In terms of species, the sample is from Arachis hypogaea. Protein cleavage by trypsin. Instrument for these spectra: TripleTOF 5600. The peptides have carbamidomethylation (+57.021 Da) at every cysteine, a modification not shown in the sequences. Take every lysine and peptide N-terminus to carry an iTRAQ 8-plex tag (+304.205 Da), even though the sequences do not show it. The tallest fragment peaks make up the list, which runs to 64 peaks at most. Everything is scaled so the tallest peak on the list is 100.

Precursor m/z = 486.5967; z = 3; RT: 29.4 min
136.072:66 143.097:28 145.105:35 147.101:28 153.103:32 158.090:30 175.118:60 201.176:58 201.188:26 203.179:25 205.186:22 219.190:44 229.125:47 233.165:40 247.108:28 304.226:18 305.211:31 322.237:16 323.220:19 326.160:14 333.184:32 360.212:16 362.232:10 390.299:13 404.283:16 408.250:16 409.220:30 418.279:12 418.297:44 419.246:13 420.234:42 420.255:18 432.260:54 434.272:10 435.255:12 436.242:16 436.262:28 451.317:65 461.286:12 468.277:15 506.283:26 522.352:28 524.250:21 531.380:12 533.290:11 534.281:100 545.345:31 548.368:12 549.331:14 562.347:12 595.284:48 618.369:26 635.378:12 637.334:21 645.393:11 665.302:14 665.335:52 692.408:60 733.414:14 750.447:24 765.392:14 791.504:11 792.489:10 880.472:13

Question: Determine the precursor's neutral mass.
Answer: A neutral mass of 1456.768 Da follows from (m/z − 1.00728) × 3.

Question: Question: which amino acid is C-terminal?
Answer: Arginine, i.e. R.

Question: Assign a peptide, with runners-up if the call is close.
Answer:
1. MISNIADYAR - confident, 98%

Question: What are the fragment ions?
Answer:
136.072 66 unknown
143.097 28 unknown
145.105 35 unknown
147.101 28 unknown
153.103 32 unknown
158.090 30 y1-NH3+
175.118 60 y1+
201.176 58 unknown
201.188 26 unknown
203.179 25 unknown
205.186 22 unknown
219.190 44 unknown
229.125 47 y2-NH3+
233.165 40 unknown
247.108 28 unknown
304.226 18 unknown
305.211 31 tag ion
322.237 16 unknown
323.220 19 unknown
326.160 14 unknown
333.184 32 unknown
360.212 16 unknown
362.232 10 unknown
390.299 13 unknown
404.283 16 unknown
408.250 16 unknown
409.220 30 y3+
418.279 12 unknown
418.297 44 unknown
419.246 13 unknown
420.234 42 unknown
420.255 18 unknown
432.260 54 unknown
434.272 10 unknown
435.255 12 unknown
436.242 16 unknown
436.262 28 unknown
451.317 65 unknown
461.286 12 unknown
468.277 15 unknown
506.283 26 unknown
522.352 28 unknown
524.250 21 y4+
531.380 12 unknown
533.290 11 unknown
534.281 100 unknown
545.345 31 unknown
548.368 12 unknown
549.331 14 b2+
562.347 12 unknown
595.284 48 y5+
618.369 26 b3-H2O+
635.378 12 unknown
637.334 21 unknown
645.393 11 unknown
665.302 14 unknown
665.335 52 unknown
692.408 60 unknown
733.414 14 unknown
750.447 24 unknown
765.392 14 unknown
791.504 11 unknown
792.489 10 unknown
880.472 13 unknown

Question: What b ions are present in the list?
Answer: b2.

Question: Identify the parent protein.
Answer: Protein ROOT HAIR DEFECTIVE 3 homolog (Ahy_B09g095199, A0A444XDZ6), residues 518 to 527; it is shared, with other genes numbering 1.

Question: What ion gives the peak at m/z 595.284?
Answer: m/z 595.284 corresponds to y5+, i.e. the last 5 residues (ADYAR), charge 1+.